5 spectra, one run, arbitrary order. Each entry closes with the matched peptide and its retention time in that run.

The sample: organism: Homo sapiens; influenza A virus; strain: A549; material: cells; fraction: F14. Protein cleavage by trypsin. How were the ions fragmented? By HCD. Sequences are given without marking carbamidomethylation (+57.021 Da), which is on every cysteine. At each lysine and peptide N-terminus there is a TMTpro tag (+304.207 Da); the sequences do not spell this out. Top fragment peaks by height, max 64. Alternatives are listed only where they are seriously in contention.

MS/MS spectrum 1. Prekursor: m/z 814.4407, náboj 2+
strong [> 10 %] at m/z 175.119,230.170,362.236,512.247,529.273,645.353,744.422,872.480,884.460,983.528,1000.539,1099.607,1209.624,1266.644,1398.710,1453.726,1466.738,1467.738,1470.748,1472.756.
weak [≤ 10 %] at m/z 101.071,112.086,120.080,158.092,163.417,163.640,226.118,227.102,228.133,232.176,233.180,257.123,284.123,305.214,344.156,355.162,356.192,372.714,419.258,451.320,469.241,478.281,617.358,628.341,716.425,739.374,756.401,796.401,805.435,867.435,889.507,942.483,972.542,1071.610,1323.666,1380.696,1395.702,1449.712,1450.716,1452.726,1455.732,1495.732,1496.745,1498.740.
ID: GGPEVQQVPAGER [99%]
Peak annotations:
| m/z | ion |
|---|---|
| 101.071 | imm Q |
| 112.086 | imm R-NH3 |
| 158.092 | y1-NH3 |
| 175.119 | y1 |
| 226.118 | int(PAG) |
| 284.123 | int(GPE) |
| 305.214 | cleaved tag |
| 344.156 | y3-NH3 |
| 355.162 | int(PAGE) |
| 356.192 | int(VQQ) |
| 362.236 | b1 |
| 419.258 | b2 |
| 512.247 | y5-NH3 |
| 529.273 | y5 |
| 617.358 | a4 |
| 628.341 | y6 |
| 645.353 | b4 |
| 716.425 | a5 |
| 739.374 | y7-NH3 |
| 744.422 | b5 |
| 756.401 | y7 |
| 805.435 | p-H2O++ |
| 867.435 | y8-NH3 |
| 872.480 | b6 |
| 884.460 | y8 |
| 972.542 | a7 |
| 983.528 | y9 |
| 1000.539 | b7 |
| 1071.610 | a8 |
| 1099.607 | b8 |
| 1209.624 | y11 |
| 1266.644 | y12 |
Eluted at 27.5 min

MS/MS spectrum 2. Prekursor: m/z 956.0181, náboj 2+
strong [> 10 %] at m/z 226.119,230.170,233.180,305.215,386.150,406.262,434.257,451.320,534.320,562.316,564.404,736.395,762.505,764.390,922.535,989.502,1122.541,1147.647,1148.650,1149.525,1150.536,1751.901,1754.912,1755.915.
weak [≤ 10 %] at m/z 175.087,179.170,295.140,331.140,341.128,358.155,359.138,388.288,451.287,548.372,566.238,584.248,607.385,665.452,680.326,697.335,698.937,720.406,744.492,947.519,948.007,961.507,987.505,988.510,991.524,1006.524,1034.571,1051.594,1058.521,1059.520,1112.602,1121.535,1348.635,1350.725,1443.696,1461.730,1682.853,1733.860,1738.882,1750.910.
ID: EQW[+15.9949]PQCPTIK [90%]
Peak annotations:
| m/z | ion |
|---|---|
| 226.119 | int(PQ) |
| 305.215 | cleaved tag |
| 331.140 | int(QW[+15.9949]) |
| 341.128 | int(CPT-H2O) |
| 359.138 | int(CPT) |
| 386.150 | int(PQC) |
| 406.262 | a1 |
| 434.257 | b1 |
| 451.320 | y1 |
| 534.320 | a2 |
| 562.316 | b2 |
| 564.404 | y2 |
| 584.248 | int(PQCPT) |
| 665.452 | y3 |
| 697.335 | int(PQCPTI) |
| 736.395 | a3 |
| 744.492 | y4-H2O |
| 762.505 | y4 |
| 764.390 | b3 |
| 922.535 | y5 |
| 961.507 | a5 |
| 989.502 | b5 |
| 1121.535 | a6 |
| 1122.541 | a6 13C |
| 1147.647 | y7 |
| 1148.650 | y7 13C |
| 1149.525 | b6 |
| 1150.536 | b6 13C |
| 1443.696 | b9-NH3 |
Eluted at 53.9 min

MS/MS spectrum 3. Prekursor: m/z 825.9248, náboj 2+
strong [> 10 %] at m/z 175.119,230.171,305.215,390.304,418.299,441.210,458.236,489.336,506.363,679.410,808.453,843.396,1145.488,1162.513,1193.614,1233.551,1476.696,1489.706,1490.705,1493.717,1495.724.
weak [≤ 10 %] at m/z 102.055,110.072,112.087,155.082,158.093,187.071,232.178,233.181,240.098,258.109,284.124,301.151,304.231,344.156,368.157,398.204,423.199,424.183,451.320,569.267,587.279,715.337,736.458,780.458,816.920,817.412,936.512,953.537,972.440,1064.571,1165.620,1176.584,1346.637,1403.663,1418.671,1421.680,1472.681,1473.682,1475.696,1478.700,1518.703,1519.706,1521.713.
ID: LAW[+3.9949]EQQEPGER [90%]
Peak annotations:
| m/z | ion |
|---|---|
| 102.055 | imm E |
| 112.087 | imm R-NH3 |
| 155.082 | int(PG) |
| 158.093 | y1-NH3 |
| 175.119 | y1 |
| 187.071 | int(GE) |
| 240.098 | int(EQ-H2O) |
| 258.109 | int(EQ) |
| 284.124 | int(EPG) |
| 305.215 | cleaved tag |
| 344.156 | y3-NH3 |
| 390.304 | a1 |
| 418.299 | b1 |
| 441.210 | y4-NH3 |
| 458.236 | y4 |
| 489.336 | b2 |
| 569.267 | y5-H2O |
| 587.279 | y5 |
| 679.410 | b3 |
| 715.337 | y6 |
| 780.458 | a4 |
| 808.453 | b4 |
| 816.920 | p-H2O++ |
| 817.412 | p-NH3++ |
| 843.396 | y7 |
| 936.512 | b5 |
| 972.440 | y8 |
| 1064.571 | b6 |
| 1145.488 | y9-NH3 |
| 1162.513 | y9 |
| 1165.620 | a7 |
| 1176.584 | b7-NH3 |
| 1193.614 | b7 |
| 1233.551 | y10 |
Eluted at 48.0 min

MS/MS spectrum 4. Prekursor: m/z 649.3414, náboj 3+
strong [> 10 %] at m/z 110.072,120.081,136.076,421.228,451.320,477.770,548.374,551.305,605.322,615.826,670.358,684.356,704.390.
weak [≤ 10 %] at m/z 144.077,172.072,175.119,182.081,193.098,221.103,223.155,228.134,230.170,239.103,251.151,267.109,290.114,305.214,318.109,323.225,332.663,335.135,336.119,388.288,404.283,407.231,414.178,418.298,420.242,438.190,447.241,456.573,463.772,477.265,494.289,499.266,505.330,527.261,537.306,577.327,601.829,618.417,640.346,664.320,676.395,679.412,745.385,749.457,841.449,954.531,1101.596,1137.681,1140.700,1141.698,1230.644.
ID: DGQVHLFEHILNGY [99%]
Peak annotations:
| m/z | ion |
|---|---|
| 110.072 | imm H |
| 120.081 | imm F |
| 136.076 | imm Y |
| 144.077 | int(NG-CO) |
| 172.072 | int(NG) |
| 182.081 | y1 |
| 223.155 | int(HL-CO) |
| 228.134 | int(QV) |
| 239.103 | y2 |
| 251.151 | int(HL) |
| 267.109 | int(EH) |
| 305.214 | cleaved tag |
| 335.135 | y3-H2O |
| 336.119 | y3-NH3 |
| 414.178 | int(FEH) |
| 420.242 | b1 |
| 421.228 | b5++ |
| 477.265 | b2 |
| 477.770 | b6++ |
| 527.261 | int(HLFE) |
| 551.305 | b7++ |
| 577.327 | a3 |
| 605.322 | b3 |
| 615.826 | b8++ |
| 676.395 | a4 |
| 684.356 | b9++ |
| 704.390 | b4 |
| 841.449 | b5 |
| 954.531 | b6 |
| 1101.596 | b7 |
| 1230.644 | b8 |
Eluted at 98.1 min

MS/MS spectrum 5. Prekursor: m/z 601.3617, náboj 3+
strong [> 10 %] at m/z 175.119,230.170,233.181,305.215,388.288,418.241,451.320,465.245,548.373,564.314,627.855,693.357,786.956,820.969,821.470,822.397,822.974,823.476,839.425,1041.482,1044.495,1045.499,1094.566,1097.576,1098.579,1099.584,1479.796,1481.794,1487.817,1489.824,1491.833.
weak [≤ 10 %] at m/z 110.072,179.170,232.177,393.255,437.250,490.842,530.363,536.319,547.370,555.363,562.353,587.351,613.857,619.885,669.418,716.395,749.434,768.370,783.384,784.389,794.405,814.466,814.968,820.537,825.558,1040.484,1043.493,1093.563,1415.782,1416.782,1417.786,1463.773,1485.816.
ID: CVEEKPK [99%]
Peak annotations:
| m/z | ion |
|---|---|
| 305.215 | cleaved tag |
| 437.250 | a1 |
| 451.320 | y1 |
| 465.245 | b1 |
| 490.842 | y3++ |
| 530.363 | y2-H2O |
| 536.319 | a2 |
| 548.373 | y2 |
| 555.363 | y4++ |
| 564.314 | b2 |
| 619.885 | y5++ |
| 627.855 | b5++ |
| 669.418 | y6++ |
| 693.357 | b3 |
| 794.405 | a4 |
| 822.397 | b4 |
Eluted at 30.0 min